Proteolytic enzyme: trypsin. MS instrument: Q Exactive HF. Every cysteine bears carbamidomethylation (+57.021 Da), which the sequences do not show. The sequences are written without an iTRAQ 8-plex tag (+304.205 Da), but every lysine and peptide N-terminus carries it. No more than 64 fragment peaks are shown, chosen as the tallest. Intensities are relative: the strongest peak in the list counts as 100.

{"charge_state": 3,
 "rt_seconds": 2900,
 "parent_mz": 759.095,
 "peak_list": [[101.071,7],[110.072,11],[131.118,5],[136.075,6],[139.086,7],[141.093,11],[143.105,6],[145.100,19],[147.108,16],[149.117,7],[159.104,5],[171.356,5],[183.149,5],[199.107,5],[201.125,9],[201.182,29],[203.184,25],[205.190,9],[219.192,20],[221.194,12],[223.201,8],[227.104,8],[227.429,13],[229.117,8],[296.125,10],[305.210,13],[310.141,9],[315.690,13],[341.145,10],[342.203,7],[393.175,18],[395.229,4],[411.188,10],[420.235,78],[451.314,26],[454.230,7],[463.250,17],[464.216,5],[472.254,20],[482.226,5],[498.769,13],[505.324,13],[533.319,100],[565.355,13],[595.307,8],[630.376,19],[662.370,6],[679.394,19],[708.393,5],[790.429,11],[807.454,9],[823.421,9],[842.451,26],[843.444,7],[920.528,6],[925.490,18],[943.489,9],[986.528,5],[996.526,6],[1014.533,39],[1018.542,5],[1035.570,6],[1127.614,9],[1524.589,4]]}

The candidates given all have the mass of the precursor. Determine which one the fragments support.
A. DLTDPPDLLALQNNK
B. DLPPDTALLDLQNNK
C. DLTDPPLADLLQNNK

B, peptide DLPPDTALLDLQNNK. A count of matched b and y ions gives 7 for A, 12 for B and 8 for C.

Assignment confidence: 0.99
Annotation:
mz,ion
533.319,b2
420.235,b1
1014.533,b7
451.314,y1
842.451,b5
679.394,y3
630.376,b3
925.490,b6-H2O
305.210,intact tag
565.355,y2
505.324,a2
790.429,y4-NH3
807.454,y4
943.489,b6
1127.614,b8
595.307,internal-PPDTAL
229.117,internal-LD
101.071,imm Q
662.370,y3-NH3
1035.570,y6
996.526,b7-H2O
1018.542,y6-NH3